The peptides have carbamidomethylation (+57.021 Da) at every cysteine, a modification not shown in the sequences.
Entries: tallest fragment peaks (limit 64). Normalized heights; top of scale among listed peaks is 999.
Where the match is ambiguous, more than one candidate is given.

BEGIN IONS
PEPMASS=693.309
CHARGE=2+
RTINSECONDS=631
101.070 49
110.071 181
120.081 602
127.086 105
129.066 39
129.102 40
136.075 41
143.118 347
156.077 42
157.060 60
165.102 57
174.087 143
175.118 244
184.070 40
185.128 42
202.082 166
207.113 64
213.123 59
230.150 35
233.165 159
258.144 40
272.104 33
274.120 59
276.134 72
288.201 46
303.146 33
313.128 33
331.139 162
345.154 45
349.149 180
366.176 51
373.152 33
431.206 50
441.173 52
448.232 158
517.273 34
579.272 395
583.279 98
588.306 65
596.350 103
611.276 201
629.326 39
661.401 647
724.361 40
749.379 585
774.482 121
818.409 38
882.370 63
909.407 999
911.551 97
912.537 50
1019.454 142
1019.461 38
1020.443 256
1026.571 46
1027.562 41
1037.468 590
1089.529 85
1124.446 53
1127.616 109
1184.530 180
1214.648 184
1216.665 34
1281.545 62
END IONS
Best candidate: NSFQCGIMCLR (99%)
Calculated mass: 1384.6050 Da
Matched intensity: 56%
Measured neutral mass: 1384.603 Da
Residues whose order the peaks leave open: N1-S2, G6-I7
Peak assignments:
m/z 909.41: y7
m/z 120.08: Imm-F
m/z 1037.47: y8
m/z 749.38: y6
m/z 579.27: y4
m/z 1020.44: y8-NH3
m/z 175.12: y1
m/z 349.15: b3
m/z 1184.53: y9
m/z 202.08: b2
m/z 331.14: b3-H2O
m/z 448.23: y3
m/z 174.09: a2
m/z 276.13: internal-FQ
m/z 274.12: internal-CL
m/z 431.21: y3-NH3
m/z 101.07: Imm-Q
m/z 288.20: y2
m/z 184.07: b2-H2O

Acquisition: The data also served to build spectral libraries for DIA and PRM assays of SARS-CoV-2 proteins. The protein sample was treated with trypsin for digestion. Mass spectrometer: Orbitrap Fusion Lumos.